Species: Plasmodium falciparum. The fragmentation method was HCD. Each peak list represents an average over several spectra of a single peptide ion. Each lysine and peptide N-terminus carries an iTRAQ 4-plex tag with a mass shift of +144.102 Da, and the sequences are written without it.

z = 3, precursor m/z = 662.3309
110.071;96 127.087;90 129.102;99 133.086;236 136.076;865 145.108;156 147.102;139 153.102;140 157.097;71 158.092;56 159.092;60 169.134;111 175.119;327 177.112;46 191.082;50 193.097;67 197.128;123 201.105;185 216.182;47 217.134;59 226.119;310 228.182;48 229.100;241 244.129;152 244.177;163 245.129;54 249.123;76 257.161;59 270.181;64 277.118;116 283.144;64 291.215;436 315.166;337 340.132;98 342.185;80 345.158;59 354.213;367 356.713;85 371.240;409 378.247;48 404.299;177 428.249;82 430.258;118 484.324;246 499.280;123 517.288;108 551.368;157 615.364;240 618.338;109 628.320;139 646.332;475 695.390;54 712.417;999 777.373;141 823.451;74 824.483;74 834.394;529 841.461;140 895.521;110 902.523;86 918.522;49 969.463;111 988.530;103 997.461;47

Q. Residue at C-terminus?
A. That is arginine (R).

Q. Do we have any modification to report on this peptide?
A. None to report.

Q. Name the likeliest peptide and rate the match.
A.
* VWSEMGYFEPMLPVR 0.99

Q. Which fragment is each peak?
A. 712.417 y6; 136.076 Imm-Y; 834.394 b6; 646.332 b4; 371.240 y3; 354.213 y3-NH3; 175.119 y1; 484.324 y4; 229.100 int(PM); 615.364 y5; 201.105 int(PM-CO); 244.177 b1; 145.108 whole tag; 777.373 b5; 841.461 y7; 628.320 b4-H2O; 499.280 b3-H2O; 197.128 int(PV); 430.258 b2; 277.118 int(FE); 169.134 int(PV-CO); 969.463 a7; 618.338 a4; 517.288 b3; 988.530 y8; 356.713 y6^2; 342.185 int(PML); 249.123 int(FE-CO); 823.451 y7-H2O; 159.092 Imm-W; 257.161 y2-NH3; 217.134 int(ML-CO); 158.092 y1-NH3; 245.129 int(ML); 695.390 y6-NH3; 216.182 a1; 997.461 b7

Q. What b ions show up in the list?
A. b1, b2, b3, b4, b5, b6 and b7.

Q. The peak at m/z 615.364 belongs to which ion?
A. Peak at m/z 615.364, assigned y5: the last 5 residues (MLPVR), charge 1+.

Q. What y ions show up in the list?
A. y1, y3, y4, y5, y6, y7 and y8.